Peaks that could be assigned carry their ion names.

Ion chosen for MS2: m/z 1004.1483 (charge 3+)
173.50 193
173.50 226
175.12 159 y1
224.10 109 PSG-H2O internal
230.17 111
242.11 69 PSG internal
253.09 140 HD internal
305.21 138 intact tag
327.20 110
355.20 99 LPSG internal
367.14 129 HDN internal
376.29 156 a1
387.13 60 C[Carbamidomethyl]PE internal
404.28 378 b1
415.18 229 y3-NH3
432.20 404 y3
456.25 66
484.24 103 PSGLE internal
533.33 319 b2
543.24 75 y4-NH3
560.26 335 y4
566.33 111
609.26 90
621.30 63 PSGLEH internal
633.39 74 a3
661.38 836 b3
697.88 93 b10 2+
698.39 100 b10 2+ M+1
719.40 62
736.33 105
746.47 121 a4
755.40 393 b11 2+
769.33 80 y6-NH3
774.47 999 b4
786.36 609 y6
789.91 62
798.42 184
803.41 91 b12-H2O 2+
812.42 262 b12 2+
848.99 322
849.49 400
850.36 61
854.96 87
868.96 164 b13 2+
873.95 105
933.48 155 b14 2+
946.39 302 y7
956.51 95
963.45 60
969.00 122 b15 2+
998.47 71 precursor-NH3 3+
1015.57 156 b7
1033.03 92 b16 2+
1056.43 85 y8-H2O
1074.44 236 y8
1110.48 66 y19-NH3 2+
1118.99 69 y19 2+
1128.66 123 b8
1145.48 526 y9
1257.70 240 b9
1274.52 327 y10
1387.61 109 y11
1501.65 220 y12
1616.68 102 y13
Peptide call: [TMTpro]-VEQLPSGLEHDNLEAQC[Carbamidomethyl]PEQPC[Carbamidomethyl]R 99%
Mods: a TMTpro tag on the N-terminus, carbamidomethylation on C17 and carbamidomethylation on C22
Error: -0.5 ppm
Intensity explained: 80%
Protein match: Pyridoxal-dependent decarboxylase domain-containing protein 1 (Pdxdc1, A0A1W2Q6L1)
Position in protein: 769-791
Species: Rattus norvegicus
Neutral mass: 3009.423 Da
Order not shown by the fragments: P5-G7, P18-E19, P21-C22

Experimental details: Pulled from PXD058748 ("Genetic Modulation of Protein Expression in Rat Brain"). The sample comes from Rattus norvegicus. Experimental condition: material: whole brain. Peptides were generated by digestion with trypsin. Spectra were acquired by HCD fragmentation; the instrument was Orbitrap Fusion.